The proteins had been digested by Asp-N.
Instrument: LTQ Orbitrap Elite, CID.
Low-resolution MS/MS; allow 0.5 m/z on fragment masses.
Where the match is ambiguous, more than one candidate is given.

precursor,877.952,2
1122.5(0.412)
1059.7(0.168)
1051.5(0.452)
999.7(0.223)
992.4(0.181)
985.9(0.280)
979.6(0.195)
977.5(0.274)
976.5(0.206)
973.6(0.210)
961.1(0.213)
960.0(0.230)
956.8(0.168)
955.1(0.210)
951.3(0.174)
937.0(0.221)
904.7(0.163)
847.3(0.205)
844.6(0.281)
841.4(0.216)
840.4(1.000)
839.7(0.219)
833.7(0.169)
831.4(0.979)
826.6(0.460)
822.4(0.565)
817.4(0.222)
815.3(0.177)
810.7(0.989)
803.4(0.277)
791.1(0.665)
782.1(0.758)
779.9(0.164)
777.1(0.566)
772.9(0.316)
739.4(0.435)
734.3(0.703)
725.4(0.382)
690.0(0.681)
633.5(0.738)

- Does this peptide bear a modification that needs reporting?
  No modification to report.

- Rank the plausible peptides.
  TTPSFVAFTETERLVG
Probability: 0.99

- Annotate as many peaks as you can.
  b6 (633.5), b14^2 (791.1), y14^2 (777.1), y9 (1051.5), y10 (1122.5), y7 (803.4)

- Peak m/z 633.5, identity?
  Assignment for m/z 633.5: b6, i.e. the first 6 residues (TTPSFV), charge 1+.

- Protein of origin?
  Ribosome-associated molecular chaperone sks2 (sks2, Q10284), residues 39 to 54.